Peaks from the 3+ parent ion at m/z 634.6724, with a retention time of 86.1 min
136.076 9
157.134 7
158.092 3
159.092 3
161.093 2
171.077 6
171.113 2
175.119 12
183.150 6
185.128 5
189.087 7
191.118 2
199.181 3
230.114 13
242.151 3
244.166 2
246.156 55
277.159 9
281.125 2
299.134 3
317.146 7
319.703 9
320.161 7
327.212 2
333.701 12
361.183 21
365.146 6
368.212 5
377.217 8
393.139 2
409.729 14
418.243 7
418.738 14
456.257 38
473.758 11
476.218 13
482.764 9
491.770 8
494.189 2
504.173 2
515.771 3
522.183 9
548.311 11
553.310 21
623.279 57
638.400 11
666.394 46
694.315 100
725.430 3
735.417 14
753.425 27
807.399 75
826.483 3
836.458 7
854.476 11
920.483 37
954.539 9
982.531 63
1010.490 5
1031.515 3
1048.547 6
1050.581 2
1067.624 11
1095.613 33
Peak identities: y1 175.119, y2 246.156, y3 361.183, y5 623.279, y6 694.315, y7 807.399, y8 920.483, y9 1048.547, b3 327.212, b4 456.257, b5 553.310, b5 2+ 277.159, b6 666.394, b6 2+ 333.701, b7 753.425, b7 2+ 377.217, b8 854.476, b9 982.531, b9 2+ 491.770, b10 1095.613, b10 2+ 548.311, y1-NH3 158.092, y9-NH3 1031.515, y9-H2O 2+ 515.771, b7-H2O 735.417, b7-H2O 2+ 368.212, b8-H2O 836.458, b8-H2O 2+ 418.738, b9-H2O 2+ 482.764, a6 638.400, a7 725.430, a8 826.483, a9 954.539, a10 1067.624, LA-CO internal 157.134, ST-CO internal 161.093, ST-H2O internal 171.077, GL internal 171.113, LA internal 185.128, ST internal 189.087, TQ internal 230.114, QL internal 242.151, STQ-H2O internal 299.134, STQ internal 317.146
Leading candidate: RGLEPISTQLLAFDDAR
Confidence: weak, 50%
Alternatives: RGLEPLSTQLLAFDDAR [weak, 50%]
I/L variants: identical fragment masses.
Neutral mass: 1900.995 Da

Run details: organism=Methylocystis hydrogenophila. Conditions of this sample: strain: SC2; material: cells. The sample was digested using trypsin. The spectra were recorded on Q Exactive.